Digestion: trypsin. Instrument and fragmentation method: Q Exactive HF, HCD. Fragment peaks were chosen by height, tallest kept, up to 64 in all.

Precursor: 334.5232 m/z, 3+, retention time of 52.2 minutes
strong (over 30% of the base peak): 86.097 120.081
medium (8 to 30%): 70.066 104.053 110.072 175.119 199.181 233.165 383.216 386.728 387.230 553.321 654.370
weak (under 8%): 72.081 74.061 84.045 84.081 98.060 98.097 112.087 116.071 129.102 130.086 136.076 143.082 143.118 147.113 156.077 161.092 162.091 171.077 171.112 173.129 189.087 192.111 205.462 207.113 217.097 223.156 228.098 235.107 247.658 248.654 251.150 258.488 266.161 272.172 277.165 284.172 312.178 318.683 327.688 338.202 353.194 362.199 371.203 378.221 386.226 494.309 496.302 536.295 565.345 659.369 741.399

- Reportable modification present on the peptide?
  No modification to report.

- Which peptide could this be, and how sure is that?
  LFSTGLAHR
Confidence: very strong, 99%

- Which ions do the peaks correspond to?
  {"86.10": "Imm-L/I", "120.08": "Imm-F", "553.32": "y5", "383.22": "y3", "175.12": "y1", "233.17": "a2", "110.07": "Imm-H", "654.37": "y6", "741.40": "y7", "207.11": "int FS-CO", "161.09": "int ST-CO", "496.30": "y4", "327.69": "y6^2", "74.06": "Imm-T", "312.18": "y2", "277.17": "y5^2", "371.20": "y7^2", "189.09": "int ST", "318.68": "y6-H2O^2", "235.11": "int FS", "143.12": "int GL-CO", "171.11": "int GL", "171.08": "int ST-H2O", "112.09": "Imm-R-NH3", "362.20": "y7-H2O^2", "192.11": "y3^2", "217.10": "int FS-H2O", "248.65": "y4^2", "536.30": "y5-NH3"}

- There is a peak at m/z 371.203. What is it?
  m/z 371.203 corresponds to y7^2, i.e. the last 7 residues (STGLAHR), charge 2+.

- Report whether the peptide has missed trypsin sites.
  None were missed.

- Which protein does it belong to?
  ATP-dependent RNA helicase DDX51 (DDX51, Q8N8A6), residues 451 to 459.

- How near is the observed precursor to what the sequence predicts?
  Calculation gives m/z 334.5224, hence an error of +2.3 ppm.